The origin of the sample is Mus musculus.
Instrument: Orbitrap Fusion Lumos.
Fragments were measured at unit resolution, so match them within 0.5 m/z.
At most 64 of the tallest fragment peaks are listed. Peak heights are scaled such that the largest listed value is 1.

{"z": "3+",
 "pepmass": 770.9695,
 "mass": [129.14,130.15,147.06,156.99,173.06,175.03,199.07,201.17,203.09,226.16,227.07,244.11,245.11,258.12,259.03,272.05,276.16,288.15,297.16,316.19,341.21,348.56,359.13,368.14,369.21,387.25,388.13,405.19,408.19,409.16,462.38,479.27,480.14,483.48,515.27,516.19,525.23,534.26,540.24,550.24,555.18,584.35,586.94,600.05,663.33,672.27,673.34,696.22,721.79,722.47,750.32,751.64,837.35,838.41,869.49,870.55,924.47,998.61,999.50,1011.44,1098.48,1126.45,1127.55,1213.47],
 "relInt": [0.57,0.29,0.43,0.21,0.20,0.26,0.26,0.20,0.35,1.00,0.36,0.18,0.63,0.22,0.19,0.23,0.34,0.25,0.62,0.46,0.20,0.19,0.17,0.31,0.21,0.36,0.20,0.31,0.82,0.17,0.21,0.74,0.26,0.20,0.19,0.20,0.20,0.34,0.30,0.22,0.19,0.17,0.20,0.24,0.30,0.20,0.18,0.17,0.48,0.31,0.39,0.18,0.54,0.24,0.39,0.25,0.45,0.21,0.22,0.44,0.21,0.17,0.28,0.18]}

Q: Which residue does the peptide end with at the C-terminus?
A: K, that is, lysine.

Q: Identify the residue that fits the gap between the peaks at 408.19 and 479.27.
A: With a residue mass of 71.04, alanine (A) matches the gap of 71.08.

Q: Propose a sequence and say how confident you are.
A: [Gln->pyro-Glu]-QAPQAAGDSSSDSDSSSSEEEEK
Est. probability: 0.99
Alternatives: none in contention

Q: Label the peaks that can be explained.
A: {"129.14": "y1-H2O", "147.06": "y1", "203.09": "y3++", "258.12": "y2-H2O", "276.16": "y2", "405.19": "y3", "408.19": "b4", "409.16": "b4 M+1", "479.27": "b5", "480.14": "b5 M+1", "516.19": "y4-H2O", "534.26": "y4", "550.24": "b6", "584.35": "b13-H2O++", "663.33": "y5", "750.32": "y6", "837.35": "y7", "838.41": "y7 M+1", "924.47": "y8", "1011.44": "y9", "1098.48": "b12", "1126.45": "y10", "1213.47": "y11"}